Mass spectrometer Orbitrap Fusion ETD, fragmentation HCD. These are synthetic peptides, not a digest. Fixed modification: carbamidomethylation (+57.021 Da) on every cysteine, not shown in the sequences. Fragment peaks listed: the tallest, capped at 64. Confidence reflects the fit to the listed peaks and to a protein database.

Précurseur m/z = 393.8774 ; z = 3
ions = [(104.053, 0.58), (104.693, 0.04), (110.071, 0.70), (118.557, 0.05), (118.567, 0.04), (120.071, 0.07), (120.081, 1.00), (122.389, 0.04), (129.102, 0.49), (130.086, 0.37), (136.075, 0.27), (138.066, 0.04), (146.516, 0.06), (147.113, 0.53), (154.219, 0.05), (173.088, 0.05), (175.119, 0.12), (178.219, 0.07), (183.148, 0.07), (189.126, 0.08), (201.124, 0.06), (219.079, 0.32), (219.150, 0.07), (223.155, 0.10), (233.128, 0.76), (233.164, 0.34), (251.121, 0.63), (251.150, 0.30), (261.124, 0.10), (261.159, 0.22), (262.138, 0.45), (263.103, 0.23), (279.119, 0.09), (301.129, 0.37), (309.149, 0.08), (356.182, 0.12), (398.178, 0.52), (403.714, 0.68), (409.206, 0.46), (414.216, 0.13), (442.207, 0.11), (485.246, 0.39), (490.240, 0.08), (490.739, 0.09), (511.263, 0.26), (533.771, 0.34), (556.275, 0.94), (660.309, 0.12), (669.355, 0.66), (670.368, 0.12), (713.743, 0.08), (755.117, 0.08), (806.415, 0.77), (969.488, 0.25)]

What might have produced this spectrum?
* LPYHIFFDK (prob. 0.99)

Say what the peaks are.
mz,ion
110.071,imm. H
120.081,imm. F
129.102,y1-H2O+
130.086,y1-NH3+
136.075,imm. Y
147.113,y1+
183.148,a2+
223.155,internal HI-CO
233.128,internal PY-CO
233.164,internal IF-CO
251.150,internal HI
261.124,internal PY
261.159,internal IF
262.138,y2+
263.103,internal FD
301.129,internal YH
356.182,y8+++
398.178,internal PYH
403.714,y6++
409.206,y3+
414.216,internal YHI
485.246,y7++
511.263,b4+
533.771,y8++
556.275,y4+
669.355,y5+
670.368,y5+ 13C
806.415,y6+
969.488,y7+